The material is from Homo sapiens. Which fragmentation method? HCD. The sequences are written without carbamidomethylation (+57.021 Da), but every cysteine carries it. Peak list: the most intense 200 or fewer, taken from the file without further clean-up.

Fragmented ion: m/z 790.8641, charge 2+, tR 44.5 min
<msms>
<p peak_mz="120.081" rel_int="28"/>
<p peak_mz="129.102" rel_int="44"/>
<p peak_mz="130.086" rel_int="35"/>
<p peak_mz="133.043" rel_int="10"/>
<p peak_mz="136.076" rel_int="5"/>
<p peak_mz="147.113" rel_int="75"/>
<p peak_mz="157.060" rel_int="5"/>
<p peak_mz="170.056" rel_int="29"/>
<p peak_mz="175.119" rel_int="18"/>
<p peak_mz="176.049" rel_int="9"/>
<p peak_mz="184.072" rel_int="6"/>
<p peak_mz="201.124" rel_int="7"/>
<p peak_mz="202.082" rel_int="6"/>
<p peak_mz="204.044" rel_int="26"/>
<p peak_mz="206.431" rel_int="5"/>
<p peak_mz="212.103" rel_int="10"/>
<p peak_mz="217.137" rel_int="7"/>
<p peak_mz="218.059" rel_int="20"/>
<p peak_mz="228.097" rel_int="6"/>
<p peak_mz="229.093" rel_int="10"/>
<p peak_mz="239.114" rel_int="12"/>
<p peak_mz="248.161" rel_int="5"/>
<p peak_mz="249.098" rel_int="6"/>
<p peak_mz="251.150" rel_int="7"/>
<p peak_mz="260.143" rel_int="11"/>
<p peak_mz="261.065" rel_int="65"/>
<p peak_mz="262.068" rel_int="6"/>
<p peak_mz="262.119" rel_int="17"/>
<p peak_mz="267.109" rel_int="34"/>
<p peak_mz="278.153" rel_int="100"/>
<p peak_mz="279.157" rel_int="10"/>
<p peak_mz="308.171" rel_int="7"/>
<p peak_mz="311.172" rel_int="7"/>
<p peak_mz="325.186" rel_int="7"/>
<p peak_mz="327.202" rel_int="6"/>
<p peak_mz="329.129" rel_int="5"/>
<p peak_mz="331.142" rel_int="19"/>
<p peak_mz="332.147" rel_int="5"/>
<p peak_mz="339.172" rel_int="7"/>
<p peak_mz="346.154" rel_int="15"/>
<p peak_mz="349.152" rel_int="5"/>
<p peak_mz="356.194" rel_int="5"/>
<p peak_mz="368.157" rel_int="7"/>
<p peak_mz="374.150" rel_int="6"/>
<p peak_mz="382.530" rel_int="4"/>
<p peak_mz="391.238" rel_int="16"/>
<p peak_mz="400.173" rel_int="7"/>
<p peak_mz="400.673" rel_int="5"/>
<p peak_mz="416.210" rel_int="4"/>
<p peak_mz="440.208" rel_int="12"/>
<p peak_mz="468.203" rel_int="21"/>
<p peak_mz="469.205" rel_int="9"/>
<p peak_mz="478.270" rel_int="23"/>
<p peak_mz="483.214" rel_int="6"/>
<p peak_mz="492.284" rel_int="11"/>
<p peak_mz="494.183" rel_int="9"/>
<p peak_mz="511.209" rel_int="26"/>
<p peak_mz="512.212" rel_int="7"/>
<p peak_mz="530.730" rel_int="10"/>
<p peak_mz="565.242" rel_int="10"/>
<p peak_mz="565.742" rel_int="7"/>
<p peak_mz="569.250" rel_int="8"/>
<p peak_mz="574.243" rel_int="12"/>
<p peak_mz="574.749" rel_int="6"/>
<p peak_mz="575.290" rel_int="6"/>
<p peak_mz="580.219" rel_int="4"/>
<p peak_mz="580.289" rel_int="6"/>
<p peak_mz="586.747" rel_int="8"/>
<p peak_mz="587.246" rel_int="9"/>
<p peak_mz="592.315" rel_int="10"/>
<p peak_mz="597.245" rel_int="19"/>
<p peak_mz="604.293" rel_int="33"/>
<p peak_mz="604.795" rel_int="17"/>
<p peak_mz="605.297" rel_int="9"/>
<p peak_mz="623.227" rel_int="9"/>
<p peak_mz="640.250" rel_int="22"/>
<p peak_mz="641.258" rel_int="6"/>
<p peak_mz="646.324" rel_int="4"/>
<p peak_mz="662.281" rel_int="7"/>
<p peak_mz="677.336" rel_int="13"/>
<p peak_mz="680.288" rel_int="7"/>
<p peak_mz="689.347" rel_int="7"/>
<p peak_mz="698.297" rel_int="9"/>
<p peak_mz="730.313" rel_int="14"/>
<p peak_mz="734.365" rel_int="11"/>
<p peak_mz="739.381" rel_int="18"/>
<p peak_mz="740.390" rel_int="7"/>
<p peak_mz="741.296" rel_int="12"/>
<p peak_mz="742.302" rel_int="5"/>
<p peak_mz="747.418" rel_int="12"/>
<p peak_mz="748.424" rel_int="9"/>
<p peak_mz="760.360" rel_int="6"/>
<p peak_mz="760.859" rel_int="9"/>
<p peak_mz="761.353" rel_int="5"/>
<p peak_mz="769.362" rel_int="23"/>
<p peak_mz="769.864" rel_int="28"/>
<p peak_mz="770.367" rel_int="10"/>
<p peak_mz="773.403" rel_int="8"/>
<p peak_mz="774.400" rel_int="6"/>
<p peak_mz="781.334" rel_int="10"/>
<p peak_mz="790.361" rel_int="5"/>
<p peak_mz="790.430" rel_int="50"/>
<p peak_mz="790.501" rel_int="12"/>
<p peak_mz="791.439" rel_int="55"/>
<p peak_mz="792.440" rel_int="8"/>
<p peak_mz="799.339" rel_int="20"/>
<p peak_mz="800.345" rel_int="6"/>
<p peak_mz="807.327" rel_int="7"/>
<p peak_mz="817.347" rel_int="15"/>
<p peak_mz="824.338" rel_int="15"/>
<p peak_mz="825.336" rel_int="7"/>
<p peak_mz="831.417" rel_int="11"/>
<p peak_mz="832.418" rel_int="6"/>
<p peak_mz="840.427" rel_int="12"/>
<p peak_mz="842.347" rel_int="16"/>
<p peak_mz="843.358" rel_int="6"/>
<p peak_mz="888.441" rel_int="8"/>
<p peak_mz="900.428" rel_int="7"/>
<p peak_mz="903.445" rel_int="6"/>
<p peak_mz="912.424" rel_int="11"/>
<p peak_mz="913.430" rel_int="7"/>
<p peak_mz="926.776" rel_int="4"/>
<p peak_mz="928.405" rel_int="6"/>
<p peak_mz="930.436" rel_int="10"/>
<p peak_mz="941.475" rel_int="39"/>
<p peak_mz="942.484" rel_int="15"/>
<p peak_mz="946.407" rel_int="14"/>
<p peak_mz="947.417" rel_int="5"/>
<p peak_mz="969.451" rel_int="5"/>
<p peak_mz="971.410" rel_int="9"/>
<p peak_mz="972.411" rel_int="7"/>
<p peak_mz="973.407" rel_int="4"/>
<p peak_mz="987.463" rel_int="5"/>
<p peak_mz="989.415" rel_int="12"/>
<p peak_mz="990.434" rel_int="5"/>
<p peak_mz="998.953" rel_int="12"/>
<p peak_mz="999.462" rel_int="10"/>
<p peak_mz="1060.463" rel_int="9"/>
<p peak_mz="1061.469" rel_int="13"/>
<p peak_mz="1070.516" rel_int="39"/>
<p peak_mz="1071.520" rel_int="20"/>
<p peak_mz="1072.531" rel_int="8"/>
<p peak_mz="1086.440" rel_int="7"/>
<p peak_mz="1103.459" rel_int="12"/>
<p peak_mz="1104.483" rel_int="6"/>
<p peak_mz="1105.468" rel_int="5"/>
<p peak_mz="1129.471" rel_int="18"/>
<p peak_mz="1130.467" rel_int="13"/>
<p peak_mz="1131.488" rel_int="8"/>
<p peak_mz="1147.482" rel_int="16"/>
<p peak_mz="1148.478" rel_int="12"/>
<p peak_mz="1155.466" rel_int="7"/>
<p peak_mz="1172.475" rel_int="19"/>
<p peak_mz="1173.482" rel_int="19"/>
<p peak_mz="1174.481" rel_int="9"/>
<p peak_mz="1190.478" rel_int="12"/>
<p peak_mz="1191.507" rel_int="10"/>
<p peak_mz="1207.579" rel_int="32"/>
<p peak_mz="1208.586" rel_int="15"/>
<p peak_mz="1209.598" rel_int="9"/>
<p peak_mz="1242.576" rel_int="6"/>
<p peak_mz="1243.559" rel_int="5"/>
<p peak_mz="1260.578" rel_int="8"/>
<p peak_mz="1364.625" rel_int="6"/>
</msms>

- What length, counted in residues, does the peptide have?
  Residue count: 13.

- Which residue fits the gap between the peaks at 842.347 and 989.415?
  Difference 147.068, in line with phenylalanine (F) (residue mass 147.068).

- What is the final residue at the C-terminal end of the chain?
  K, that is, lysine.

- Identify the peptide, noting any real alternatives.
  (+43.01)-CGIHETTFNSIMK
Match confidence: 99%

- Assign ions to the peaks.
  [(278.153, "y2"), (147.113, "y1"), (261.065, "b2"), (129.102, "y1-H2O"), (1070.516, "y9"), (941.475, "y8"), (130.086, "y1-NH3"), (267.109, "int. HE"), (604.293, "y10++"), (1207.579, "y10"), (120.081, "F immonium"), (511.209, "b4"), (204.044, "b1"), (478.270, "y4"), (640.250, "b5"), (1071.520, "y9 M+1"), (1173.482, "b10-H2O M+1"), (331.142, "int. FNS-H2O"), (1172.475, "b10-H2O"), (739.381, "y6"), (604.795, "y10++ M+1"), (262.119, "int. FN"), (391.238, "y3"), (842.347, "b7"), (346.154, "a3"), (1208.586, "y10 M+1"), (942.484, "y8 M+1"), (824.338, "b7-H2O"), (1103.459, "b9"), (840.427, "y7"), (989.415, "b8"), (741.296, "b6"), (239.114, "int. HE-CO"), (260.143, "y2-H2O"), (133.043, "C(cam) immonium"), (592.315, "y5"), (279.157, "y2 M+1"), (605.297, "y10++ M+2"), (1174.481, "b10-H2O M+2"), (469.205, "int. HETT"), (176.049, "a1"), (587.246, "b10-H2O++ M+1"), (1209.598, "y10 M+2"), (971.410, "b8-H2O"), (1072.531, "y9 M+2"), (586.747, "b10-H2O++"), (972.411, "b8-H2O M+1"), (201.124, "int. SI"), (825.336, "b7-H2O M+1"), (308.171, "int. GIH"), (689.347, "y12++"), (512.212, "b4 M+1"), (740.390, "y6 M+1"), (1086.440, "b9-NH3"), (251.150, "int. IH"), (368.157, "int. HET"), (843.358, "b7 M+1"), (483.214, "a4"), (249.098, "int. HE-H2O"), (184.072, "int. NS-H2O"), (374.150, "b3"), (575.290, "y5-NH3"), (641.258, "b5 M+1"), (262.068, "b2 M+1"), (202.082, "int. NS"), (332.147, "int. ETT"), (349.152, "int. FNS"), (742.302, "b6 M+1"), (973.407, "b8-H2O M+2")]

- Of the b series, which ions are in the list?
  b1, b2, b3, b4, b5, b6, b7, b8 and b9.